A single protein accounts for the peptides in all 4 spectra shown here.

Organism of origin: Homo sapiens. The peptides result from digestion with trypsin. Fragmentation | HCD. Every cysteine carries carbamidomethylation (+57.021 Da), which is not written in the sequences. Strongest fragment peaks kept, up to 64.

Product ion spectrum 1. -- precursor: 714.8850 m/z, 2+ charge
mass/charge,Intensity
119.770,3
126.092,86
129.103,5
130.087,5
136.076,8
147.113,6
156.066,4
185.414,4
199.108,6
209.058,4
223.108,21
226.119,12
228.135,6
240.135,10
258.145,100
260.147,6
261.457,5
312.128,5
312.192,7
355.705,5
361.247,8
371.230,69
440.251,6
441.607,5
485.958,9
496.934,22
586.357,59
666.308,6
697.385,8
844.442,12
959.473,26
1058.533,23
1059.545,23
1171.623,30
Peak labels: y1 +K at 147.113, y3 +LT at 361.247, y5 +PQ at 586.357, y7 +EE at 844.442, y8 +D at 959.473, y9 +V at 1058.533, y10 +L at 1171.623, b2 +[+42.0106]-SK at 258.145, b3 +L at 371.230, y1-H2O at 129.103, y1-NH3 at 130.087, y6-H2O at 697.385, b2-H2O at 240.135, int PQ at 226.119, int PQLT at 440.251, y9 13C at 1059.545
Rank 1: [+42.0106]-SKLVDEEPQLTK (confident, 99%)

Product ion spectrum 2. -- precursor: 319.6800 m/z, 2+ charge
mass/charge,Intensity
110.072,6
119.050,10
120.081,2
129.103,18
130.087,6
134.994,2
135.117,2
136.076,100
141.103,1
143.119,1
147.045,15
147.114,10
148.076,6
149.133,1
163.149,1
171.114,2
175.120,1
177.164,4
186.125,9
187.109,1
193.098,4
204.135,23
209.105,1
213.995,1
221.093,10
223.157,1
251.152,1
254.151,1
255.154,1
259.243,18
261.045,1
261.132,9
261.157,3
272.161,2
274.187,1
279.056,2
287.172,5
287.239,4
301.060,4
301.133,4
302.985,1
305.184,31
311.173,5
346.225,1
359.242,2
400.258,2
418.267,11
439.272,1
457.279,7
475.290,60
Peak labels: y1 +K at 147.114, y2 +G at 204.135, y3 +T at 305.184, y4 +L at 418.267, y5 +G at 475.290, b2 +YG at 221.093, y1-H2O at 129.103, y1-NH3 at 130.087, y2-H2O at 186.125, y2-NH3 at 187.109, y3-H2O at 287.172, y4-H2O at 400.258, y5-H2O at 457.279, a2 at 193.098, int GL-CO at 143.119, int GL at 171.114, int GLT-H2O at 254.151, int GLT at 272.161, Y immonium at 136.076
Rank 1: YGLTGK (confident, 99%)

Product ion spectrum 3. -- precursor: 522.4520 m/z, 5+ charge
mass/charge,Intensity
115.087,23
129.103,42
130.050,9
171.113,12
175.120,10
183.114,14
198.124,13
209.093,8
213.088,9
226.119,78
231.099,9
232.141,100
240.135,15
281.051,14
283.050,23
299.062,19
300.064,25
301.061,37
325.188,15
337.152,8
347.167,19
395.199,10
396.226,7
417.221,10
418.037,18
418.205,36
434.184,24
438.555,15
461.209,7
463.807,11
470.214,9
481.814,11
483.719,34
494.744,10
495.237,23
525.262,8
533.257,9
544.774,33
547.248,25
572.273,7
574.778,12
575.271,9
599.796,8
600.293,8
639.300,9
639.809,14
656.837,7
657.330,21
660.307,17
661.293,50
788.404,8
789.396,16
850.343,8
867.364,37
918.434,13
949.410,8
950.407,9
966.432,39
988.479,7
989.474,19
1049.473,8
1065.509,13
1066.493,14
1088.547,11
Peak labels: y1 +R at 175.120, y2 +G at 232.141, y3 +N[+0.9840] at 347.167, y4 +A at 418.205, y5 +E at 547.248, y6 +N at 661.293, y7 +K at 789.396, y7^2+ at 395.199, y8 +E at 918.434, y9 +A at 989.474, y9^2+ at 495.237, y10 +V at 1088.547, y10^2+ at 544.774, y12^2+ +PQ at 657.330, y12^3+ at 438.555, b8 at 867.364, b8^2+ at 434.184, b9 +V at 966.432, b9^2+ at 483.719, b10 +V at 1065.509, b10^2+ at 533.257, y11-H2O^2+ at 599.796, y11-NH3^2+ at 600.293, b8-NH3 at 850.343, b9-NH3 at 949.410, b11-H2O^2+ at 574.778, b11-NH3^2+ at 575.271, b12-H2O^2+ at 639.300, int VA at 171.113, int PQ-CO at 198.124, int TE-H2O at 213.088, int PQ at 226.119, int TE at 231.099, int PQV at 325.188, int PQVA at 396.226, b9-NH3 13C at 950.407
Rank 1: KGHEENGDVVTEPQVAEKNEAN[+0.9840]GR (confident, 99%)

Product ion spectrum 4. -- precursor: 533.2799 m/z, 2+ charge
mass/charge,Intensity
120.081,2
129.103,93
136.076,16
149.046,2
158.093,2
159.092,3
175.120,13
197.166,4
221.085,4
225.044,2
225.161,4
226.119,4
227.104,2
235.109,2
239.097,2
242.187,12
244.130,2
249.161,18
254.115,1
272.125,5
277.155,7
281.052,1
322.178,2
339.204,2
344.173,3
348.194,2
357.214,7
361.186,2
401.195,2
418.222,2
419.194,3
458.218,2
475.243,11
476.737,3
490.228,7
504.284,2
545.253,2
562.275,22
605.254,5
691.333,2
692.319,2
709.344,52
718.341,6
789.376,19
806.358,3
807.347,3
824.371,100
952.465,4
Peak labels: y1 +R at 175.120, y3 +GW at 418.222, y4 +G at 475.243, y5 +S at 562.275, y6 +F at 709.344, y7 +D at 824.371, y8 +K at 952.465, y8^2+ at 476.737, b2 +LK at 242.187, b3 +D at 357.214, b4 +F at 504.284, y1-NH3 at 158.093, y2-NH3 at 344.173, y3-NH3 at 401.195, y4-NH3 at 458.218, y5-NH3 at 545.253, y6-H2O at 691.333, y6-NH3 at 692.319, y7-H2O at 806.358, y7-NH3 at 807.347, b2-NH3 at 225.161, b3-H2O at 339.204, b4-NH3^2+ at 244.130, int FS at 235.109, F immonium at 120.081, W immonium at 159.092
Rank 1: LKDFSGGWR (confident, 99%)

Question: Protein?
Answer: ATP-binding cassette sub-family F member 2 (ABCF2, Q9UG63).

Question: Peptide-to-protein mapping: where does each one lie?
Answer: KGHEENGDVVTEPQVAEKNEANGR (25-48), LKDFSGGWR (226-234), YGLTGK (503-508), SKLVDEEPQLTK (607-618).

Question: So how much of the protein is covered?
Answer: The coverage comes to 51 of 623 residues, or 8%.